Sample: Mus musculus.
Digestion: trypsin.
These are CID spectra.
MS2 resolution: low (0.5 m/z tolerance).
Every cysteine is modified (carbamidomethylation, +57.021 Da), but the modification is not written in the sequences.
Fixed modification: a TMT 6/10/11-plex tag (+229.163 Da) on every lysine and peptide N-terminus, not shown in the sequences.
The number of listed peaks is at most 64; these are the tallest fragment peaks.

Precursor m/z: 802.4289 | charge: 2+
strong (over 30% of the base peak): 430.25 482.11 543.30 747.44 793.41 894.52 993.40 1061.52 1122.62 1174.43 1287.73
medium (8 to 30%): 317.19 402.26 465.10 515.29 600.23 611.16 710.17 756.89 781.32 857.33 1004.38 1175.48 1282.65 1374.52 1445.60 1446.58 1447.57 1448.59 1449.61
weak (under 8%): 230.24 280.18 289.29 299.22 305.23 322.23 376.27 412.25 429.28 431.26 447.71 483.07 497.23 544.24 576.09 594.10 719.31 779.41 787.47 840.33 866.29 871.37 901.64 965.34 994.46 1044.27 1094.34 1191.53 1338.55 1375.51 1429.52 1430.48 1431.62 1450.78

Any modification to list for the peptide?
Nope.

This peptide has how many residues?
Number of residues: 11.

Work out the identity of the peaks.
289.29  a_1
305.23  y_2-NH3
317.19  b_1
322.23  y_2
402.26  a_2
412.25  b_2-H2O
429.28  y_6++
430.25  b_2
431.26  b_2 iso1
465.10  y_3-NH3
482.11  y_3
483.07  y_3 iso1
515.29  a_3
543.30  b_3
544.24  b_3 iso1
594.10  y_4-NH3
600.23  b_4
611.16  y_4
710.17  y_5
747.44  b_5
793.41  precursor-H2O++
840.33  y_6-NH3
857.33  y_6
894.52  b_6
1004.38  y_7
1061.52  y_8
1122.62  b_8
1174.43  y_9
1175.48  y_9 iso1
1282.65  b_9
1287.73  y_10

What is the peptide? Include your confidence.
SIIGFFVECFR
Chance of being right: 0.99

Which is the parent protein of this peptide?
A-type potassium channel modulatory protein DPP6 (Dpp6, Q9Z218), residues 777 to 787.

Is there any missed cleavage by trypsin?
No missed sites.